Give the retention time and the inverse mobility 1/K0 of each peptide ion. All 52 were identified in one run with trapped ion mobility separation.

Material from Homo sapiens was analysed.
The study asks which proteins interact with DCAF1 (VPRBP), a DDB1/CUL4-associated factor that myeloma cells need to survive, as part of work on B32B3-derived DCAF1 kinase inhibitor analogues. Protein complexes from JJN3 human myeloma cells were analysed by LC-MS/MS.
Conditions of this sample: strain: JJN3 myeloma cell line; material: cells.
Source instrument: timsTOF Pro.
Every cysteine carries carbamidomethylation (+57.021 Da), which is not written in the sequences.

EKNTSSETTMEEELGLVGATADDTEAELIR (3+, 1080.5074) RT 105.6 min; 1/K0 = 1.058
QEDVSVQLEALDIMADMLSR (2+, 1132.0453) RT 118.1 min; 1/K0 = 1.281
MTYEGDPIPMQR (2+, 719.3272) RT 65.9 min; 1/K0 = 0.964
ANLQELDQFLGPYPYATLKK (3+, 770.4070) RT 98.9 min; 1/K0 = 0.992
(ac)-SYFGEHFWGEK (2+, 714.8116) RT 91.3 min; 1/K0 = 0.973
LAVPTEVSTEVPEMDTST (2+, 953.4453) RT 93.1 min; 1/K0 = 1.142
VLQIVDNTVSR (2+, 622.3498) RT 60.8 min; 1/K0 = 0.922
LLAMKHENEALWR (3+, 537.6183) RT 57.4 min; 1/K0 = 0.833
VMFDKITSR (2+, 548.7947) RT 49.1 min; 1/K0 = 0.885
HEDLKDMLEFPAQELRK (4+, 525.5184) RT 85.6 min; 1/K0 = 0.838
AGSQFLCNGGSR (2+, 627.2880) RT 43.6 min; 1/K0 = 0.917
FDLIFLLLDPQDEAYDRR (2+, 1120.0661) RT 113.5 min; 1/K0 = 1.286
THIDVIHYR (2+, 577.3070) RT 41.5 min; 1/K0 = 0.905
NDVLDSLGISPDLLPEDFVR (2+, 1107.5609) RT 113.1 min; 1/K0 = 1.242
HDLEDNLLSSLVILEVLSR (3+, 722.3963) RT 118.6 min; 1/K0 = 0.997
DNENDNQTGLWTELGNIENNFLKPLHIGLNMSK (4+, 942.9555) RT 117.5 min; 1/K0 = 1.084
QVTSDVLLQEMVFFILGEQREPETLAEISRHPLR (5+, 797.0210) RT 115.3 min; 1/K0 = 1.006
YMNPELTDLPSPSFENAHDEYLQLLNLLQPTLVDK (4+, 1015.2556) RT 115.7 min; 1/K0 = 1.176
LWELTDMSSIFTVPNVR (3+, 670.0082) RT 112.5 min; 1/K0 = 0.916
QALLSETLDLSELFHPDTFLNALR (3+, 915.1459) RT 117.0 min; 1/K0 = 1.050
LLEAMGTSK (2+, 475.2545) RT 44.1 min; 1/K0 = 0.804
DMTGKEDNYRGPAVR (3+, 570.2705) RT 38.9 min; 1/K0 = 0.847
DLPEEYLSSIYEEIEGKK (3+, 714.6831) RT 109.0 min; 1/K0 = 0.958
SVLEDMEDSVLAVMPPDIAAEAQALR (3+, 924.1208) RT 118.8 min; 1/K0 = 1.035
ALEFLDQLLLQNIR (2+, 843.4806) RT 112.7 min; 1/K0 = 1.153
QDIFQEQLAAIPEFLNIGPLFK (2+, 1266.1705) RT 118.8 min; 1/K0 = 1.330
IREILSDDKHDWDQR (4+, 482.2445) RT 49.4 min; 1/K0 = 0.784
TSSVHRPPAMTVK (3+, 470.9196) RT 32.4 min; 1/K0 = 0.789
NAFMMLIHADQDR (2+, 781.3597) RT 82.5 min; 1/K0 = 1.051
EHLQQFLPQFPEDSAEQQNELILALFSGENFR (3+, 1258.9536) RT 114.3 min; 1/K0 = 1.182
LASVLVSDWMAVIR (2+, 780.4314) RT 109.9 min; 1/K0 = 1.036
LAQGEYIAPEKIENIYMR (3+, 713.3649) RT 85.1 min; 1/K0 = 0.897
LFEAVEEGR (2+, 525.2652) RT 55.4 min; 1/K0 = 0.852
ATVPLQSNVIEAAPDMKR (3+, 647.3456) RT 70.9 min; 1/K0 = 0.911
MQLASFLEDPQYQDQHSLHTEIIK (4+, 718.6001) RT 91.1 min; 1/K0 = 0.955
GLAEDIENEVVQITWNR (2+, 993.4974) RT 111.3 min; 1/K0 = 1.152
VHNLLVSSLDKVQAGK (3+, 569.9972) RT 63.5 min; 1/K0 = 0.872
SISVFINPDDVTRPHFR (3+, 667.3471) RT 84.0 min; 1/K0 = 0.918
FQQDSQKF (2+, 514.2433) RT 37.8 min; 1/K0 = 0.812
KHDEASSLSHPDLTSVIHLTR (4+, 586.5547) RT 70.3 min; 1/K0 = 0.888
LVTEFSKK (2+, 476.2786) RT 33.3 min; 1/K0 = 0.822
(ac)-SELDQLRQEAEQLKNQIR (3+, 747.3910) RT 99.4 min; 1/K0 = 0.969
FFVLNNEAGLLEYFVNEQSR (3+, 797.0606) RT 113.5 min; 1/K0 = 1.045
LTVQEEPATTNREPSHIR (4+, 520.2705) RT 42.3 min; 1/K0 = 0.808
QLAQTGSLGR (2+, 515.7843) RT 37.8 min; 1/K0 = 0.845
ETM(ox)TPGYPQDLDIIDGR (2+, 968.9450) RT 87.1 min; 1/K0 = 1.130
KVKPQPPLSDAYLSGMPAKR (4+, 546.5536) RT 56.4 min; 1/K0 = 0.883
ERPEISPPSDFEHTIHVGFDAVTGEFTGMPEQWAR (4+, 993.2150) RT 106.9 min; 1/K0 = 0.954
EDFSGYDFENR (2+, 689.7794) RT 68.3 min; 1/K0 = 0.942
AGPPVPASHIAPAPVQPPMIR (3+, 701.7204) RT 77.2 min; 1/K0 = 0.859
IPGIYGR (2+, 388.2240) RT 47.7 min; 1/K0 = 0.772
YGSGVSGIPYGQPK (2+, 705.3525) RT 57.6 min; 1/K0 = 0.981